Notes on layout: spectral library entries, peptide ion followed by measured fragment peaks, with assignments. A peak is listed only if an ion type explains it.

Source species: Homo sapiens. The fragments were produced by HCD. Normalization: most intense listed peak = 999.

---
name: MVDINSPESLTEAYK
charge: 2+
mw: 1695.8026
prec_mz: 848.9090
MZ: [102.056, 104.053, 129.103, 130.087, 136.076, 147.113, 174.087, 183.113, 200.140, 201.124, 202.082, 203.122, 215.103, 227.103, 228.135, 229.119, 231.117, 302.134, 310.177, 314.135, 315.167, 343.161, 346.144, 381.215, 430.193, 431.233, 442.230, 459.227, 510.257, 519.260, 553.774, 556.244, 573.271, 610.794, 611.305, 642.289, 643.275, 660.301, 724.386, 811.421, 940.460, 1019.505, 1037.515, 1106.534, 1124.549, 1220.579, 1221.570, 1238.593, 1351.672, 1352.674, 1449.676, 1466.704]
rel: [11, 203, 62, 46, 47, 91, 11, 15, 47, 248, 55, 625, 11, 16, 96, 84, 259, 13, 94, 16, 20, 81, 999, 89, 39, 185, 21, 65, 84, 82, 20, 17, 21, 12, 150, 19, 11, 49, 46, 134, 45, 13, 707, 37, 375, 42, 93, 493, 54, 61, 41, 184]
assignment: ["immonium E", "immonium M", "y1-H2O", "y1-NH3", "immonium Y", "y1", "int(NS-CO)", "int(SL-H2O)", "int(IN-CO)", "int(SL)", "int(NS)", "a2", "int(VD)", "int(PE)", "int(IN)", "int(DI)", "b2", "int(TEA)", "y2", "int(SPE)", "int(INS)", "int(DIN)", "b3", "y3", "int(DINS)", "a4", "int(VDIN)", "b4", "y4", "y9²⁺", "y10-H2O²⁺", "b5-NH3", "b5", "y11-H2O²⁺", "y5", "b6-H2O", "b6-NH3", "b6", "y6", "y7", "y8", "y9-H2O", "y9", "y10-H2O", "y10", "y11-H2O", "y11-NH3", "y11", "y12", "y12+i", "y13-NH3", "y13"]
Confidence: 99%

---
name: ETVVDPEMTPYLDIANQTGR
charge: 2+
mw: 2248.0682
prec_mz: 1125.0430
MZ: [101.072, 102.056, 136.076, 171.113, 171.150, 173.129, 175.119, 199.108, 199.144, 201.124, 213.088, 227.103, 229.119, 231.098, 232.141, 312.156, 314.172, 330.167, 333.188, 342.130, 358.144, 411.225, 429.236, 459.191, 461.247, 473.171, 526.253, 544.262, 575.292, 646.328, 759.414, 770.354, 844.406, 853.414, 874.446, 987.521, 1002.439, 1230.624, 1247.641, 1348.689, 1479.726, 1608.781, 1705.825, 1820.870]
rel: [23, 43, 82, 32, 31, 25, 165, 27, 29, 105, 322, 253, 70, 146, 34, 439, 131, 333, 30, 94, 141, 99, 40, 162, 67, 28, 70, 74, 85, 150, 182, 37, 82, 162, 165, 90, 61, 58, 999, 319, 133, 60, 491, 129]
assignment: ["immonium Q", "a1", "immonium Y", "int(TP-CO)", "int(VV-CO)", "int(TV-CO)", "y1", "int(TP)", "int(VV)", "int(TV)", "b2-H2O", "int(PE)", "int(LD)", "b2", "y2", "b3-H2O", "int(VVD)", "b3", "y3", "int(DPE)", "int(PEM)", "b4-H2O", "b4", "int(PEMT)", "y4", "int(DPEM)", "b5-H2O", "b5", "y5", "y6", "y7", "b7", "y15-H2O²⁺", "y15²⁺", "y8", "y9", "b9", "y11-NH3", "y11", "y12", "y13", "y14", "y15", "y16"]
Confidence: 99%

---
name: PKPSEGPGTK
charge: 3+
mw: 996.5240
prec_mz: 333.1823
MZ: [129.102, 130.087, 147.114, 196.618, 201.621, 226.156, 230.132, 230.152, 248.161, 256.129, 261.140, 270.145, 287.171, 296.125, 298.655, 305.182, 314.135, 327.178, 371.156, 384.227, 386.697, 402.236, 450.746, 459.256, 596.308, 675.334]
rel: [999, 277, 294, 76, 793, 399, 306, 46, 120, 81, 59, 71, 55, 49, 64, 588, 68, 337, 123, 103, 219, 799, 100, 848, 74, 184]
assignment: ["y1-H2O", "y1-NH3", "y1", "b4-H2O²⁺", "y4²⁺", "b2", "y5²⁺", "y2-H2O", "y2", "int(PGT)", "b5-H2O²⁺", "b5²⁺", "y3-H2O", "int(PSE-H2O)", "b6²⁺", "y3", "int(PSE)", "precursor-H2O³⁺", "int(PSEG)", "y4-H2O", "y8²⁺", "y4", "y9²⁺", "y5", "b6", "y7"]
Confidence: 99%

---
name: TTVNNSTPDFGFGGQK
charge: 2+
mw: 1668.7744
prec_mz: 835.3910
MZ: [101.071, 120.081, 129.102, 130.086, 147.112, 158.092, 161.092, 171.076, 173.128, 175.107, 185.091, 186.087, 186.123, 189.086, 201.123, 203.102, 214.118, 229.092, 284.159, 298.114, 302.169, 316.125, 328.160, 332.191, 389.213, 415.194, 416.211, 512.243, 513.226, 530.254, 536.280, 593.301, 617.286, 700.321, 718.332, 725.832, 740.369, 826.879, 855.395, 952.448, 1053.497, 1140.529, 1254.570, 1351.574, 1368.612, 1467.675]
rel: [116, 51, 90, 135, 96, 21, 20, 66, 64, 165, 275, 149, 177, 20, 39, 349, 178, 112, 333, 62, 25, 44, 64, 61, 226, 25, 111, 23, 20, 70, 55, 149, 49, 56, 22, 24, 143, 52, 52, 999, 275, 220, 143, 47, 212, 24]
assignment: ["immonium Q", "immonium F", "y1-H2O", "y1-NH3", "y1", "int(GQ-CO)", "int(ST-CO)", "int(ST-H2O)", "int(TV-CO)", "a2", "b2-H2O", "int(GQ)", "int(VN-CO)", "int(ST)", "int(TV)", "b2", "int(VN)", "int(NN)", "b3-H2O", "int(NNS-H2O)", "b3", "int(NNS)", "int(VNN)", "y3", "y4", "int(VNNS)", "b4", "b5-H2O", "b5-NH3", "b5", "y5", "y6", "b6", "b7-H2O", "b7", "y14-NH3²⁺", "y7", "precursor-NH3²⁺", "y8", "y9", "y10", "y11", "y12", "y13-NH3", "y13", "y14"]
Confidence: 99%

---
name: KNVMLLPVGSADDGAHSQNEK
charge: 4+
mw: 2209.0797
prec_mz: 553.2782
MZ: [110.072, 129.103, 130.087, 131.082, 145.061, 147.113, 159.077, 169.134, 186.124, 197.129, 198.088, 214.119, 216.098, 217.137, 225.136, 226.119, 231.117, 243.145, 245.132, 254.150, 258.146, 274.104, 276.155, 324.203, 325.187, 331.125, 341.184, 342.215, 344.201, 345.161, 371.680, 390.199, 435.707, 456.228, 473.255, 493.222, 500.246, 504.564, 518.259, 527.247, 550.734, 558.344, 569.315, 586.253, 586.338, 605.290, 620.764, 629.769, 649.275, 658.280, 671.428, 682.398, 698.808, 699.422, 707.814, 724.333, 725.317, 742.349, 747.334, 747.835, 756.340, 813.385, 870.407, 985.435, 1100.464, 1171.496, 1315.556]
rel: [163, 186, 91, 41, 38, 115, 50, 724, 42, 201, 109, 63, 55, 37, 39, 57, 49, 79, 46, 82, 93, 34, 79, 86, 60, 44, 35, 105, 51, 98, 88, 129, 113, 49, 197, 171, 34, 218, 61, 44, 149, 103, 74, 160, 880, 397, 49, 173, 190, 999, 116, 125, 71, 961, 272, 66, 71, 315, 51, 61, 305, 64, 258, 127, 160, 54, 131]
assignment: ["immonium H", "y1-H2O", "y1-NH3", "int(SA-CO)", "int(GS)", "y1", "int(SA)", "int(PV-CO)", "int(NV-CO)", "int(PV)", "int(SQ-H2O)", "int(NV)", "int(SQ)", "int(ML-CO)", "b2-H2O", "b2-NH3", "int(VM)", "b2", "int(ML)", "int(PVG)", "y2-H2O", "int(SAD)", "y2", "b3-H2O", "b3-NH3", "int(GSAD)", "int(PVGS)", "b3", "int(VML)", "int(NVM)", "y6²⁺", "y3", "y8²⁺", "b4-NH3", "b4", "y9²⁺", "y4-H2O", "y15³⁺", "y4", "int(PVGSAD)", "y10²⁺", "a5", "b5-NH3", "y11²⁺", "b5", "y5", "y12-H2O²⁺", "y12²⁺", "y13-H2O²⁺", "y13²⁺", "a6", "b6-NH3", "y14-H2O²⁺", "b6", "y14²⁺", "y6-H2O", "y6-NH3", "y6", "y15-H2O²⁺", "y15-NH3²⁺", "y15²⁺", "y7", "y8", "y9", "y10", "y11", "y13"]
Confidence: 99%

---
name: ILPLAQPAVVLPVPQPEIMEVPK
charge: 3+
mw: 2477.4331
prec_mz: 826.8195
MZ: [183.150, 197.128, 198.124, 199.180, 211.144, 226.119, 226.154, 227.103, 227.175, 244.166, 268.166, 282.182, 310.213, 324.229, 340.187, 343.235, 367.234, 395.266, 410.241, 422.241, 452.215, 471.231, 471.753, 480.316, 507.297, 508.352, 526.777, 565.297, 575.792, 577.375, 578.330, 584.308, 600.269, 603.320, 636.409, 682.364, 696.344, 699.339, 716.405, 738.915, 804.502, 903.565, 942.497, 1002.634, 1053.533, 1070.560, 1115.713, 1167.610, 1266.681, 1363.732, 1476.823, 1477.831, 1575.886]
rel: [67, 116, 126, 238, 119, 792, 28, 36, 185, 198, 84, 86, 35, 47, 57, 41, 140, 35, 339, 19, 33, 17, 113, 148, 16, 56, 20, 71, 76, 16, 123, 507, 128, 56, 170, 20, 55, 247, 64, 35, 68, 192, 999, 250, 16, 32, 96, 838, 52, 562, 52, 53, 18]
assignment: ["int(LP-CO)", "int(PV)", "int(QP-CO)", "a2", "int(LP)", "int(QP)", "y2-H2O", "int(PE)", "b2", "y2", "int(PAV)", "int(PLA)", "int(VLP)", "b3", "int(PEI)", "y3", "int(PAVV)", "int(LPLA)", "int(PLAQ)", "int(PVPQ)", "int(PQPE)", "int(PEIM)", "y8²⁺", "int(PAVVL)", "int(PLAQP)", "b5", "y9-H2O²⁺", "int(PQPEI)", "y10-NH3²⁺", "int(PAVVLP)", "int(PLAQPA)", "y10²⁺", "int(PEIME)", "y5", "b6", "y12²⁺", "int(PQPEIM)", "int(PEIMEV)", "y6", "y13²⁺", "b8", "b9", "y8", "b10", "y9-NH3", "y9", "b11", "y10", "y11", "y12", "y13", "y13+i", "y14"]
Confidence: 99%